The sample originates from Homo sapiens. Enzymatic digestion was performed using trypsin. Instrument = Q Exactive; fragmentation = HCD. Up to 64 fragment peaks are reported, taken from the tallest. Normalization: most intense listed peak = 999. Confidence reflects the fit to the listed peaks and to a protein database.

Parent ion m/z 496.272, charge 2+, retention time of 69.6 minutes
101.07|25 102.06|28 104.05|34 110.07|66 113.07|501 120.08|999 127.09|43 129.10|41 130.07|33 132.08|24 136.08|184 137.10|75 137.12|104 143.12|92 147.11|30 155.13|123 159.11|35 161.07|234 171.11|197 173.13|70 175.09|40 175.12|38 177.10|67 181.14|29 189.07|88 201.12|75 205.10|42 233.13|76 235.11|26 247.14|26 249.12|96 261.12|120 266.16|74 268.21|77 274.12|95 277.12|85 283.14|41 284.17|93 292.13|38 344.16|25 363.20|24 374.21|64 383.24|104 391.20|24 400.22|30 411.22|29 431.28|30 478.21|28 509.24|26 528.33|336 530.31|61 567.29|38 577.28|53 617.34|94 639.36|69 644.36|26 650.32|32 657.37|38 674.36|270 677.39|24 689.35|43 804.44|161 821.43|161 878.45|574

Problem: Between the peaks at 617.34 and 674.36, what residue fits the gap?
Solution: A difference of 57.02 is observed; it matches glycine (G), residue mass 57.02.

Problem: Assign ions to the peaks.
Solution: 120.08 is F immonium; 878.45 is y8; 674.36 is y6; 171.11 is b2; 821.43 is y7; 155.13 is y1; 137.12 is y1-H2O; 383.24 is y3; 274.12 is internal FGS-H2O; 617.34 is y5; 284.17 is y2; 143.12 is a2; 266.16 is y2-H2O; 177.10 is internal GF-CO; 530.31 is y4; 205.10 is internal GF; 292.13 is internal FGS; 411.22 is y7++; 102.06 is E immonium; 235.11 is internal SF; 247.14 is internal FV; 391.20 is internal GSFV

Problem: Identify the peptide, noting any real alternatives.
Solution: {"IGFGSFVEK[Label:13C(6)15N(2)]": "95%"}

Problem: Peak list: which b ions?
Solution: b2.

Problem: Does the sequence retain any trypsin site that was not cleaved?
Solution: No missed cleavages.

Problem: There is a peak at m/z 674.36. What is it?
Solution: That peak, m/z 674.36, is y6: the last 6 residues (GSFVEK), charge 1+.

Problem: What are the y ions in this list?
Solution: y1, y2, y3, y4, y5, y6, y7 and y8.